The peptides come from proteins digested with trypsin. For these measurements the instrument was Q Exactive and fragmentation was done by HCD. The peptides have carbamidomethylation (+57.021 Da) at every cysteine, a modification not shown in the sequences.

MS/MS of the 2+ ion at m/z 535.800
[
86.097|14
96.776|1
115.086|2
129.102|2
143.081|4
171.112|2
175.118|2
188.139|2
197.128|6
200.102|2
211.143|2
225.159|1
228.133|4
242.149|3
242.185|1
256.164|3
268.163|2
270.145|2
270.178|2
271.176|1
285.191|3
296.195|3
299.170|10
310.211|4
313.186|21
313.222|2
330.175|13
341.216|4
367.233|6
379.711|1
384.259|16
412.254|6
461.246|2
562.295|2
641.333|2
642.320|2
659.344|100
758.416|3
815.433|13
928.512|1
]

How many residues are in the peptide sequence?
12 residues.

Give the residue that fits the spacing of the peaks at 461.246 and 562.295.
The observed gap, 101.049, agrees with the residue mass of threonine (T), 101.048.

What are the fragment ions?
175.118: y1 +R, 461.246: y5, 562.295: y6 +T, 659.344: y7 +P, 330.175: y7^2, 758.416: y8 +V, 379.711: y8^2, 815.433: y9 +G, 928.512: y10 +L, 143.081: b2 +AA, 256.164: b3 +L, 313.186: b4 +G, 412.254: b5 +V, 641.333: y7-18, 642.320: y7-17, 115.086: a2, 285.191: a4, 384.259: a5, 171.112: LG internal, 197.128: VP internal, 242.149: ALG internal, 270.178: LGV internal, 341.216: ALGV internal, 367.233: LGVP internal, 86.097: L/I immonium

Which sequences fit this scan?
AALGVPTGSAAR - 0.99

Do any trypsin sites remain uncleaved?
No site was missed.

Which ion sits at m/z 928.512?
That's y10 at m/z 928.512, in other words the last 10 residues (LGVPTGSAAR), charge 1+.

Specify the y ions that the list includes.
y1, y5, y6, y7, y8, y9 and y10.

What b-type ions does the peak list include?
b2, b3, b4 and b5.